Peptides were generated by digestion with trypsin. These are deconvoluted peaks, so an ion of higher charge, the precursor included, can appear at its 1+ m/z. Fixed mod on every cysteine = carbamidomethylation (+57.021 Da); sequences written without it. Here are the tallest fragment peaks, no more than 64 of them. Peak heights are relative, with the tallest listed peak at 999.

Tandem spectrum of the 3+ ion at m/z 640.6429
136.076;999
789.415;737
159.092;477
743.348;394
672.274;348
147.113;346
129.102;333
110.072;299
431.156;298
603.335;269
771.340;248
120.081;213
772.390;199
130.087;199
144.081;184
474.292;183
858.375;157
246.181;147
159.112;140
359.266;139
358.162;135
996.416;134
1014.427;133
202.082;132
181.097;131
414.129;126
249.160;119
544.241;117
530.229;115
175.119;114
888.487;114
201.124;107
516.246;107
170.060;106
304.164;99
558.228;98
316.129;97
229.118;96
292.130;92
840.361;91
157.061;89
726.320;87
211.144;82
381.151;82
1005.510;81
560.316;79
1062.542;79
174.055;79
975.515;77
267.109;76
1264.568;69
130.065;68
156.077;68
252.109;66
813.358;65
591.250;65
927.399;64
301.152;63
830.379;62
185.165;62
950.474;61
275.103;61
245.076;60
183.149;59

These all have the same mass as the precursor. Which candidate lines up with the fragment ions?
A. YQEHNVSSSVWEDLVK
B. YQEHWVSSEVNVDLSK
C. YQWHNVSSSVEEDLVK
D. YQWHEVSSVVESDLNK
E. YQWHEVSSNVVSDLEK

Result: A, YQEHNVSSSVWEDLVK. The counts of b and y ions that match are 14 for A, 3 for B, 7 for C, 3 for D and 2 for E.

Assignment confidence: 99%
What each peak is: 136.076 -> Y immonium | 789.415 -> y6 | 159.092 -> W immonium | 743.348 -> a6 | 672.274 -> b5 | 147.113 -> y1 | 129.102 -> y1-H2O | 110.072 -> H immonium | 431.156 -> int(WED) | 603.335 -> y5 | 771.340 -> b6 | 772.390 -> y6-NH3 | 130.087 -> y1-NH3 | 474.292 -> y4 | 858.375 -> b7 | 246.181 -> y2 | 359.266 -> y3 | 358.162 -> int(EDL) | 1014.427 -> b9-H2O | 544.241 -> int(WEDL) | 888.487 -> y7 | 201.124 -> int(DL-CO) | 558.228 -> b4 | 316.129 -> int(WE) | 229.118 -> int(DL) | 292.130 -> b2 | 840.361 -> b7-H2O | 381.151 -> int(EHN) | 1062.542 -> y9 | 975.515 -> y8 | 267.109 -> int(EH) | 252.109 -> int(HN) | 927.399 -> b8-H2O | 301.152 -> int(NVS) | 830.379 -> a7 | 275.103 -> b2-NH3 | 245.076 -> int(ED)